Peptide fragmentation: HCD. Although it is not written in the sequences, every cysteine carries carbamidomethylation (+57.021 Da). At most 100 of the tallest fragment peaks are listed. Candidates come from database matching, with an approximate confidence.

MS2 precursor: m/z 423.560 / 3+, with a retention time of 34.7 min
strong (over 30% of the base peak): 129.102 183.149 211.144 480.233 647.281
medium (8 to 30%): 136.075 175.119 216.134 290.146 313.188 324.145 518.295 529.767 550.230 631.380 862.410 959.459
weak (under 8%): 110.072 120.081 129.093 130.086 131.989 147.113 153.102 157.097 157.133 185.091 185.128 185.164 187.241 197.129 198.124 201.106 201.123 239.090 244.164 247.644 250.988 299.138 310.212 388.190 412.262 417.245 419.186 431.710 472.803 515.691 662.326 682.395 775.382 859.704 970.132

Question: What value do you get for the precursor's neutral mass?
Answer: Result 1267.658 Da; calc: (m/z − 1.00728) × 3.

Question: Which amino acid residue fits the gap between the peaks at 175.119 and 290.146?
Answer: The peaks are 115.027 apart, matching aspartate (D) with residue mass 115.027.

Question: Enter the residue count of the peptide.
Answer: Peptide length = 11 residues.

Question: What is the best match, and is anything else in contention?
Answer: PLVPSKPMEDR
ID confidence: 99%

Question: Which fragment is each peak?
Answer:
- 157.097: int. PS-CO
- 175.119: y1
- 183.149: a2
- 185.091: int. PS
- 197.129: int. VP
- 198.124: int. SK-H2O
- 211.144: b2
- 216.134: int. SK
- 290.146: y2
- 310.212: b3
- 313.188: int. PSK
- 324.145: y5^2
- 388.190: y6^2
- 419.186: y3
- 431.710: y7^2
- 480.233: y8^2
- 529.767: y9^2
- 550.230: y4
- 647.281: y5
- 775.382: y6
- 862.410: y7
- 959.459: y8